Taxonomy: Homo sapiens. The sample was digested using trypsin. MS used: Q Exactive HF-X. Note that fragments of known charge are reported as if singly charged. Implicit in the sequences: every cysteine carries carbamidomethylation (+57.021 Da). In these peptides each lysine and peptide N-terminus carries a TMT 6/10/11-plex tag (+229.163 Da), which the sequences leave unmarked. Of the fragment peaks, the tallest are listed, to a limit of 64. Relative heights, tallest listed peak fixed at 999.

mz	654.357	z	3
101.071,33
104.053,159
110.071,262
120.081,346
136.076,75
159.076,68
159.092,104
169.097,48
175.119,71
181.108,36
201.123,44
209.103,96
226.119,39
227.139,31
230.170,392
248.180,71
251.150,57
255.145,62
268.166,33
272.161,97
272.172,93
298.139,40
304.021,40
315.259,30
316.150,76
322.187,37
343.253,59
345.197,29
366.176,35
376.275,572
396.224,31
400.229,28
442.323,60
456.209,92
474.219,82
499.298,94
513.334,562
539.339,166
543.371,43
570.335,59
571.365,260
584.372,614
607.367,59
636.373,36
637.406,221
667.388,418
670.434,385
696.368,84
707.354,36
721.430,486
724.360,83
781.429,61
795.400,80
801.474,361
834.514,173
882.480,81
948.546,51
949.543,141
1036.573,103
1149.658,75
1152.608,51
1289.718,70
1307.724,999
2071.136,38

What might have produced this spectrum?
LVEVMFMTNPAVQPR
Assignment confidence: very high
Competing matches: none found

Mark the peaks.
101.071 = imm. Q, 104.053 = imm. M, 120.081 = imm. F, 175.119 = y1, 230.170 = cleaved tag, 255.145 = y2-17, 268.166 = internal-PAV, 272.172 = y2, 315.259 = a1, 343.253 = b1, 396.224 = internal-PAVQ, 400.229 = y3, 442.323 = b2, 499.298 = y4, 543.371 = a3, 570.335 = y5, 571.365 = b3, 667.388 = y6, 670.434 = b4, 781.429 = y7, 801.474 = b5, 882.480 = y8, 948.546 = b6

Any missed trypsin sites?
It has none.

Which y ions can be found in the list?
y1, y2, y3, y4, y5, y6, y7 and y8.

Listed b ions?
b1, b2, b3, b4, b5 and b6.